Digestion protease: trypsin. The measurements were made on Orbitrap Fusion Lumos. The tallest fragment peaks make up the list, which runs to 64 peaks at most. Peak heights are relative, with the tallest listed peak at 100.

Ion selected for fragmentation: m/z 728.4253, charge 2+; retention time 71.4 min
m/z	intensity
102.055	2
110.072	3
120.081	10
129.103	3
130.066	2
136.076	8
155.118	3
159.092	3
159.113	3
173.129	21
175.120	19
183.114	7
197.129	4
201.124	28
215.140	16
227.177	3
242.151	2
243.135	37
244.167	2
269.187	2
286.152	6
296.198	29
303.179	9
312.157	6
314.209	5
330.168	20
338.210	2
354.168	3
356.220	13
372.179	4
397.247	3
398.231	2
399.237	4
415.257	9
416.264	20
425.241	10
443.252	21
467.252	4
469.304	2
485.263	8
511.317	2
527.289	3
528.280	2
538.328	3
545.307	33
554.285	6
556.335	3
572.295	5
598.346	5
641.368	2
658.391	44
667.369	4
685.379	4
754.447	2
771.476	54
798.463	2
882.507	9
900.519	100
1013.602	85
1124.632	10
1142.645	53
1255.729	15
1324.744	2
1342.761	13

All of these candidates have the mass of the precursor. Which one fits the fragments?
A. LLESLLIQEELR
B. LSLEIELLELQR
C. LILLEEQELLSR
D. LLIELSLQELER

Pick B, LSLEIELLELQR. b and y ions matched to peaks: 8 for A, 17 for B, 3 for C and 4 for D.

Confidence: confident, 99%
Peak assignments:
900.519,y7+
1013.602,y8+
771.476,y6+
1142.645,y9+
658.391,y5+
243.135,int. LE
545.307,y4+
296.198,b3-H2O+
201.124,b2+
173.129,a2+
443.252,b4+
330.168,int. SLE
416.264,y3+
175.120,y1+
215.140,int. LE-CO
1255.729,y10+
1342.761,y11+
356.220,int. LEI
425.241,b4-H2O+
1124.632,y9-H2O+
882.507,y7-H2O+
303.179,y2+
415.257,a4+
485.263,int. LEIE
183.114,b2-H2O+
286.152,y2-NH3+
312.157,int. SLE-H2O
314.209,b3+
399.237,y3-NH3+
372.179,int. EIE
667.369,b6-H2O+
685.379,b6+
354.168,int. EIE-H2O
556.335,b5+
538.328,b5-H2O+
227.177,int. LL
754.447,y6-NH3+
102.055,imm(E)
641.368,y5-NH3+
1324.744,y11-H2O+
338.210,int. LEI-H2O
798.463,b7+
242.151,int. LQ
469.304,int. IELL
528.280,y4-NH3+